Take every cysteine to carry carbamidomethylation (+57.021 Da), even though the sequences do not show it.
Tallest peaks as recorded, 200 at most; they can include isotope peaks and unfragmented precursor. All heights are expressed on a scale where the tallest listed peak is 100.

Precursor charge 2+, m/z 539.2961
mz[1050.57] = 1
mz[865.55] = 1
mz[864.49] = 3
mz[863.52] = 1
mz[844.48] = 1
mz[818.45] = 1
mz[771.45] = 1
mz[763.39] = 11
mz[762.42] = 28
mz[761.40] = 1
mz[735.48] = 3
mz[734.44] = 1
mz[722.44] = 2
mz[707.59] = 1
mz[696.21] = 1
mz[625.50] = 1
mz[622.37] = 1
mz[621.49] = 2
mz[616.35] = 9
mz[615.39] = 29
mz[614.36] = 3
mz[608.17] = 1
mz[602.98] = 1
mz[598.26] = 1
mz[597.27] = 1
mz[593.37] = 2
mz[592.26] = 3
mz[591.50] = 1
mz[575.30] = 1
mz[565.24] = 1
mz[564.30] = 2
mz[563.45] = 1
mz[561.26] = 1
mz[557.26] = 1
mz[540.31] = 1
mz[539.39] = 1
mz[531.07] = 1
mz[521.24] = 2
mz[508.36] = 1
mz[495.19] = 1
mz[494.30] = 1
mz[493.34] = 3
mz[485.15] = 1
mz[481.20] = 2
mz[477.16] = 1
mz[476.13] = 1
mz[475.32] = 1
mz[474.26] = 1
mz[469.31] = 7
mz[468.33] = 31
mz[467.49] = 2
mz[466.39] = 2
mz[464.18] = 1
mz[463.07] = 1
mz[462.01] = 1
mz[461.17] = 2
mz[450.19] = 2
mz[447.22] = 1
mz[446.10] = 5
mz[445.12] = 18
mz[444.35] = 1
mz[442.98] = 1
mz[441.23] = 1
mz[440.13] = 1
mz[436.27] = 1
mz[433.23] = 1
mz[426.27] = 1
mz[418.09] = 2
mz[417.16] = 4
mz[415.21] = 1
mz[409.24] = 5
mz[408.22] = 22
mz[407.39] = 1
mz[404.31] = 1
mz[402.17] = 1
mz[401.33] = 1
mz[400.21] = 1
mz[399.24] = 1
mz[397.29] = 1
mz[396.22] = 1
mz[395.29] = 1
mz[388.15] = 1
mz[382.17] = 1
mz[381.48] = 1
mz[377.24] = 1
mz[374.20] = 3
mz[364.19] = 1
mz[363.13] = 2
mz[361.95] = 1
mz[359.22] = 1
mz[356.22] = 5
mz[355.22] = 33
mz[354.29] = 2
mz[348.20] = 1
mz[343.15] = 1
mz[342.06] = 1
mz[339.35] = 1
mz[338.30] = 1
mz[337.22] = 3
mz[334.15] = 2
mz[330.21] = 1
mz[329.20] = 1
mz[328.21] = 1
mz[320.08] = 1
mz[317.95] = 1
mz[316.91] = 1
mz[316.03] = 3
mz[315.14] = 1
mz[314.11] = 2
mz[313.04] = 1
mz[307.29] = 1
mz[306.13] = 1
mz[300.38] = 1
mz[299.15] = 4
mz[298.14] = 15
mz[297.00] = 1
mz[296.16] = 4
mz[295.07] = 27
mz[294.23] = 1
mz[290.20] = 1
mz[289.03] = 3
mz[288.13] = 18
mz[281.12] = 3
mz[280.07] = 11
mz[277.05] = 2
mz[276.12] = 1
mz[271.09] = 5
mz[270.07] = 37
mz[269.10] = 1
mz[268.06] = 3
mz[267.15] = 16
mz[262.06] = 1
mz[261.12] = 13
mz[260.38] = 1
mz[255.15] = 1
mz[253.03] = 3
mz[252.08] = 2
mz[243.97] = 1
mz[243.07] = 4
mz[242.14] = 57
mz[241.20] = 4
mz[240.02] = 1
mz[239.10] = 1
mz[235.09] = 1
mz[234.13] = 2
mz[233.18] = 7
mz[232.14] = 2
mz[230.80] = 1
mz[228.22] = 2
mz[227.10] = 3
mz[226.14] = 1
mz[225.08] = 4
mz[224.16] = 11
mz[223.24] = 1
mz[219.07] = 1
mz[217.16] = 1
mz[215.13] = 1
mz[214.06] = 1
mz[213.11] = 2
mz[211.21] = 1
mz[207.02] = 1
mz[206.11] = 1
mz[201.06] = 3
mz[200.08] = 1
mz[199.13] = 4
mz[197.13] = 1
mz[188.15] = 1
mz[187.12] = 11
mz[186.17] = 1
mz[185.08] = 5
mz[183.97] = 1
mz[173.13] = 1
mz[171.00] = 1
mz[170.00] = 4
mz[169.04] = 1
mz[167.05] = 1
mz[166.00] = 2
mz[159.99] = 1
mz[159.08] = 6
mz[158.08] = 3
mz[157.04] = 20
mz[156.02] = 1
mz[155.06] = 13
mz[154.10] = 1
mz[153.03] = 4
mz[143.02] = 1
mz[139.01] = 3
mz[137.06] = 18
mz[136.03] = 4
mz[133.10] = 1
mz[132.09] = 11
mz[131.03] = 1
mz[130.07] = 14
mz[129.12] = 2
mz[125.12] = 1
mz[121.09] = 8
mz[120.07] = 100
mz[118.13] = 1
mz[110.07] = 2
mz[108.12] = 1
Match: EWFFLISK[Label:13C(6)15N(2)], moderate, 65%; else EWFFLLSK[Label:13C(6)15N(2)], very weak, 30%
These differ only by I and L, which have the same mass.
Neutral mass: 1076.578 Da
Assigned peaks for the leading candidate:
mz,ion
120.07,Imm-F
242.14,y2
355.22,y3
468.33,y4
615.39,y5
762.42,y6
445.12,b3-H2O
137.06,y1-H2O
288.13,a2
298.14,b2-H2O
155.06,y1
224.16,y2-H2O
763.39,y6 M+1
616.35,y5 M+1
469.31,y4 M+1
159.08,Imm-W
446.10,b3-H2O M+1
356.22,y3 M+1
316.03,b2
337.22,y3-H2O
592.26,b4-H2O

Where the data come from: Species: Homo sapiens. Measured on Orbitrap Fusion. Low-resolution MS/MS; allow 0.5 m/z on fragment masses.